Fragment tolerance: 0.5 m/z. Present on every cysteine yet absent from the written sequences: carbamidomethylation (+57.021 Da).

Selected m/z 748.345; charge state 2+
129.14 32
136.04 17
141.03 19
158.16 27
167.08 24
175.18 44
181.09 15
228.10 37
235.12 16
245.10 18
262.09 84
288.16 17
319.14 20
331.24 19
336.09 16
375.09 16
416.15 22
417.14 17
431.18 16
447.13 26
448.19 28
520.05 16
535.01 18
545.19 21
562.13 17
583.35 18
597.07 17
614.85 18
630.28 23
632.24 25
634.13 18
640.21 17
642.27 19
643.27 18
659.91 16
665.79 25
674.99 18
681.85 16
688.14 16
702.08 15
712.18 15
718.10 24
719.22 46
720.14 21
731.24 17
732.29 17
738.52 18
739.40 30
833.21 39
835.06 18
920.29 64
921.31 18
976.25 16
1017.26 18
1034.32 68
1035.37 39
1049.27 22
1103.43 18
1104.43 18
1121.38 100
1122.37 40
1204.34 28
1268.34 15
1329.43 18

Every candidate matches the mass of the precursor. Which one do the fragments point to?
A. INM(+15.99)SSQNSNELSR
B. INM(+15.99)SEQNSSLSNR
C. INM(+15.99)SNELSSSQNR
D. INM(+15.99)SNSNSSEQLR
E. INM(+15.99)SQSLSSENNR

Best fit: D

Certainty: 0.99
Matched peaks: 175.18 [y1], 228.10 [b2], 288.16 [y2], 375.09 [b3], 416.15 [y3], 545.19 [y4], 632.24 [y5], 719.22 [y6], 720.14 [y6 isotope], 739.40 [p-H2O++], 833.21 [y7], 920.29 [y8], 921.31 [y8 isotope], 1034.32 [y9], 1035.37 [y9 isotope], 1103.43 [y10-H2O], 1104.43 [y10-NH3], 1121.38 [y10], 1122.37 [y10 isotope], 1268.34 [y11]